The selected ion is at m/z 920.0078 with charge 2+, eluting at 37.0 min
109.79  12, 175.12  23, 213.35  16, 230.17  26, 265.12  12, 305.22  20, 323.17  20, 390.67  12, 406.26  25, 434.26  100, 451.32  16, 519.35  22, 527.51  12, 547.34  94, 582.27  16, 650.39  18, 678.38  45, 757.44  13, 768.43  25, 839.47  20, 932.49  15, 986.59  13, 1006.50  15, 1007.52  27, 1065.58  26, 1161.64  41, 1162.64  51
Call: [TMTpro]-ELMPPQAGMEK[TMTpro] - 0.99
PTMs: a TMTpro tag on the N-terminus and a TMTpro tag on K11 | Molecular formula: C68[13C]14H137N15[15N]4O23S2 | Precursor error: +4.5 ppm | Intensity explained: 71% | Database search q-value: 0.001 | Protein's organism: Mus musculus
Fragment ions: 434.26 (b1), 547.34 (b2), 1162.64 (y8 M+1), 678.38 (b3), 1161.64 (y8), 406.26 (a1), 768.43 (y4), 519.35 (a2), 839.47 (y5), 305.22 (intact tag), 323.17 (int PPQ), 650.39 (a3), 451.32 (y1), 582.27 (int PPQAGM), 757.44 (b4-H2O)

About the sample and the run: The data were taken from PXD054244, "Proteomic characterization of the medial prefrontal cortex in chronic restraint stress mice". The sample material stems from Mus musculus. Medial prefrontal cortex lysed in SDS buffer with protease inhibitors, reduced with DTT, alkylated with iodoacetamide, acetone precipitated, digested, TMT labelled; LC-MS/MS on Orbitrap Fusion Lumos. The proteins underwent trypsin digestion. MS/MS acquired on Orbitrap Fusion Lumos.